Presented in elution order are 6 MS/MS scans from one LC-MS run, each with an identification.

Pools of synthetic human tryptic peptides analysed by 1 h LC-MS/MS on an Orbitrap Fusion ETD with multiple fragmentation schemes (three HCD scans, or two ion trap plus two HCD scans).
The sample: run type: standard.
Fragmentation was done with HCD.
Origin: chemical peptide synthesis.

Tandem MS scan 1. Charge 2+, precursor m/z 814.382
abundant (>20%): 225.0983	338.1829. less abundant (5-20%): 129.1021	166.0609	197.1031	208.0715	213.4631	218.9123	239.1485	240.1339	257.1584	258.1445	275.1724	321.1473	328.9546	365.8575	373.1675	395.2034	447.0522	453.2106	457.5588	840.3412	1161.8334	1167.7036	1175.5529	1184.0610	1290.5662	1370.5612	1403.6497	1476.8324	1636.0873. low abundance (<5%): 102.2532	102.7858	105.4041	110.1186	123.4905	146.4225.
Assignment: SHLDEEEEQQKQK
How sure: 0.90
Runners-up: n/a
Modified residues: none | Calculated monoisotopic mass: 1626.7485 Da | Stretches of unproven order: S1-H2, E8-K11, Q12-K13
Annotated peaks: y1-H2O 129.1021, a2 197.1031, b2 225.0983, y2-NH3 258.1445, y2 275.1724, b3 338.1829, b4 453.2106, b7 840.3412, y9 1175.5529, y10 1290.5662, y11 1403.6497

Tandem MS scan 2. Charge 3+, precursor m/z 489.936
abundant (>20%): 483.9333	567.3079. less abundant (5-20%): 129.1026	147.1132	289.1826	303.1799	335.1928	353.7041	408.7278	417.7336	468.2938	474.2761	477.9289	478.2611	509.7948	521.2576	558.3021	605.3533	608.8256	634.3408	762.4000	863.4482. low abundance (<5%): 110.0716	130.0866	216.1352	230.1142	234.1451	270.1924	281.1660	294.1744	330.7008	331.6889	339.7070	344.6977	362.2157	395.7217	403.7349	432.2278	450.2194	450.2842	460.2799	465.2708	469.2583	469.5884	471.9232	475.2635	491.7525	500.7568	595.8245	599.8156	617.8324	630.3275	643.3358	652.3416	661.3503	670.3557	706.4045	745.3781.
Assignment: RLPTHTQLADTSK
How sure: 0.99
Runners-up: n/a
Modified residues: none | Calculated monoisotopic mass: 1466.7841 Da | Stretches of unproven order: R1-L2, P3-T4
Annotated peaks: immonium H 110.0716, y1-H2O 129.1026, y1-NH3 130.0866, y1 147.1132, y2-H2O 216.1352, int. TQ 230.1142, y2 234.1451, b2 270.1924, b5-H2O++ 294.1744, b5++ 303.1799, y3 335.1928, b6-H2O++ 344.6977, b6++ 353.7041, b7-H2O++ 408.7278, b7++ 417.7336, y8++ 432.2278, y4 450.2194, b4-H2O 450.2842, b8-H2O++ 465.2708, b4 468.2938, b8++ 474.2761, parent-H2O+++ 483.9333, y9-H2O++ 491.7525, y9++ 500.7568, b9++ 509.7948, y5 521.2576, b10-H2O++ 558.3021, b10++ 567.3079, b5 605.3533, b11-H2O++ 608.8256, b11++ 617.8324, y6 634.3408, b12-H2O++ 652.3416, b12++ 661.3503, b6 706.4045, y7-NH3 745.3781, y7 762.4000, y8 863.4482

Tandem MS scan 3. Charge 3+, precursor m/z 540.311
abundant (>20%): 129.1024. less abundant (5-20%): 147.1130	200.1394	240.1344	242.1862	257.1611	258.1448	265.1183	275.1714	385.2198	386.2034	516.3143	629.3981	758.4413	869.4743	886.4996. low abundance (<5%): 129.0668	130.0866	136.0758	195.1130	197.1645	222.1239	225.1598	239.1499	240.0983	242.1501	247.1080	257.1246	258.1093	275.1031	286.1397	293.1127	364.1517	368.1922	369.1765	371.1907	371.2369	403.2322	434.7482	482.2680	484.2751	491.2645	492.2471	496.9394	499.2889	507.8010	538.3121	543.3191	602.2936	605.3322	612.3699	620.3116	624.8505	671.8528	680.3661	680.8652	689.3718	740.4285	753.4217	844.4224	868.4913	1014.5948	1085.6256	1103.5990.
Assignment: LKEYAKQELLQQK
How sure: 0.99
Runners-up: n/a
Modified residues: none | Calculated monoisotopic mass: 1617.9090 Da | Stretches of unproven order: none
Annotated peaks: y1-H2O 129.1024, y1-NH3 130.0866, immonium Y 136.0758, y1 147.1130, int. AK 200.1394, b2-NH3 225.1598, int. QE-H2O 240.0983, int. LQ 242.1501, b2 242.1862, int. QQ 257.1246, y2-H2O 257.1611, int. QE 258.1093, y2-NH3 258.1448, int. EY-CO 265.1183, int. EY-H2O 275.1031, y2 275.1714, int. EY 293.1127, int. EYA 364.1517, int. QEL 371.1907, y3-H2O 385.2198, y3-NH3 386.2034, y3 403.2322, y7-H2O++ 434.7482, int. QELL 484.2751, int. YAKQ 491.2645, int. KEYA 492.2471, y4-NH3 499.2889, y8++ 507.8010, y4 516.3143, y9++ 543.3191, b5 605.3322, y5-NH3 612.3699, y10++ 624.8505, y5 629.3981, y11-H2O++ 680.3661, y11-NH3++ 680.8652, y11++ 689.3718, y6-H2O 740.4285, y12++ 753.4217, y6 758.4413, y7-H2O 868.4913, y7-NH3 869.4743, y7 886.4996, y8 1014.5948, y9 1085.6256

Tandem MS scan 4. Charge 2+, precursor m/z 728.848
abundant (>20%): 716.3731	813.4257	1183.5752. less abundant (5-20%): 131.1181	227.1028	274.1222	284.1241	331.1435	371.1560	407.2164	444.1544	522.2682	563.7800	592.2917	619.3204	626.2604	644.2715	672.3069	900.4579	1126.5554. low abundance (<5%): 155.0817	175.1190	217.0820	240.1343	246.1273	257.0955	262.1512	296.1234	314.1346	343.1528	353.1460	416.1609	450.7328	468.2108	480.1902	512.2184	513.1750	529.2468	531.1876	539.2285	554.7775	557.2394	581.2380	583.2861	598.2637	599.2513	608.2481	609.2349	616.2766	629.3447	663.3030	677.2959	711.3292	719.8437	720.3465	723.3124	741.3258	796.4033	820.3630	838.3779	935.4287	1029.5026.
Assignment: LC(+57.02)GPESPPPPYSR
How sure: 0.99
Runners-up: n/a
Modified residues: carbamidomethylation on C2 | Calculated monoisotopic mass: 1455.6816 Da | Stretches of unproven order: P10-Y11
Annotated peaks: int. GP 155.0817, y1 175.1190, int. ES 217.0820, int. PE 227.1028, a2 246.1273, y2 262.1512, b2 274.1222, int. GPE 284.1241, int. PES-H2O 296.1234, int. PES 314.1346, b3 331.1435, int. GPES 371.1560, y7++ 407.2164, int. C(+57.02)GPE 444.1544, y8++ 450.7328, y4 522.2682, a5 529.2468, b5-H2O 539.2285, y10-H2O++ 554.7775, b5 557.2394, y10++ 563.7800, y11-H2O++ 583.2861, y11++ 592.2917, a6 616.2766, y5 619.3204, b6-H2O 626.2604, b6 644.2715, y12-H2O++ 663.3030, y12++ 672.3069, y6 716.3731, parent-H2O++ 719.8437, parent-H2O++ isotope 720.3465, b7-H2O 723.3124, b7 741.3258, y7-NH3 796.4033, y7 813.4257, b8-H2O 820.3630, b8 838.3779, y8 900.4579, b9 935.4287, y9 1029.5026, y10 1126.5554, y11 1183.5752

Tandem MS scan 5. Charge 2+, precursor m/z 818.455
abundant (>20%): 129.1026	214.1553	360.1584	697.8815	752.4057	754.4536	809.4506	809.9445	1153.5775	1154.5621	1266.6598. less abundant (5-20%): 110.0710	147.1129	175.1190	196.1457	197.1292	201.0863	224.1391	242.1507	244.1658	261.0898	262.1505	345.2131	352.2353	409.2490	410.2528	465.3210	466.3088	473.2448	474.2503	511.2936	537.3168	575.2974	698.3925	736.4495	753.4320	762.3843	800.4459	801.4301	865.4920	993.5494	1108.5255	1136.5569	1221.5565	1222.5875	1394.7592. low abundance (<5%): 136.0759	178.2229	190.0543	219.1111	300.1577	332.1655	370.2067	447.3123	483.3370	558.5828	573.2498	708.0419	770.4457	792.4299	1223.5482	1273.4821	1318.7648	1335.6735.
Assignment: QLKLC(+57.02)QLSQFKSR
How sure: 0.99
Runners-up: n/a
Modified residues: carbamidomethylation on C5 | Calculated monoisotopic mass: 1634.8926 Da | Stretches of unproven order: Q1-L2, S8-Q9, F10-K11
Annotated peaks: y1 175.1190, a2 214.1553, b2-H2O 224.1391, b2 242.1507, y2 262.1505, b3-H2O 352.2353, b4-H2O 465.3210, b4-NH3 466.3088, b4 483.3370, y4 537.3168, y11++ 697.8815, y6 752.4057, parent-H2O++ 809.4506, parent-NH3++ 809.9445, y7 865.4920, y8 993.5494, y9-NH3 1136.5569, y9 1153.5775, y10 1266.6598, y11 1394.7592

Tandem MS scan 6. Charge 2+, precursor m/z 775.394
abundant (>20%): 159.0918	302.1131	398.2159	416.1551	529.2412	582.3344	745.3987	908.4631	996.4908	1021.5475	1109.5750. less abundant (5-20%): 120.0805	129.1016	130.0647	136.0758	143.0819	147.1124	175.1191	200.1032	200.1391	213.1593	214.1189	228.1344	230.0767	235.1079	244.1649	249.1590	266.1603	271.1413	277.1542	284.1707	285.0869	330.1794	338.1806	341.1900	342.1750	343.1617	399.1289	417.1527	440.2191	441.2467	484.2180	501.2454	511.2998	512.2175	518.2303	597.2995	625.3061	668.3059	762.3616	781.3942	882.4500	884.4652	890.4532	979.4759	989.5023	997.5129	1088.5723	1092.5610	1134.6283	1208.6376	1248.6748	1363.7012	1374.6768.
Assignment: WDNLIYYALGGHK
How sure: 0.99
Runners-up: n/a
Modified residues: none | Calculated monoisotopic mass: 1548.7725 Da | Stretches of unproven order: none
Annotated peaks: y1-H2O 129.1016, immonium Y 136.0758, y1 147.1124, immonium W 159.0918, int. NL-CO 200.1391, int. NL 228.1344, int. DN 230.0767, int. YA 235.1079, int. IY-CO 249.1590, y2-H2O 266.1603, int. IY 277.1542, y2 284.1707, b2 302.1131, y3 341.1900, int. DNL 343.1617, y4 398.2159, b3-NH3 399.1289, b3 416.1551, int. IYY 440.2191, a4 501.2454, y5 511.2998, b4-NH3 512.2175, b4 529.2412, y6 582.3344, b5-NH3 625.3061, y7 745.3987, y8 908.4631, y9 1021.5475, y10 1134.6283, y11 1248.6748, y12 1363.7012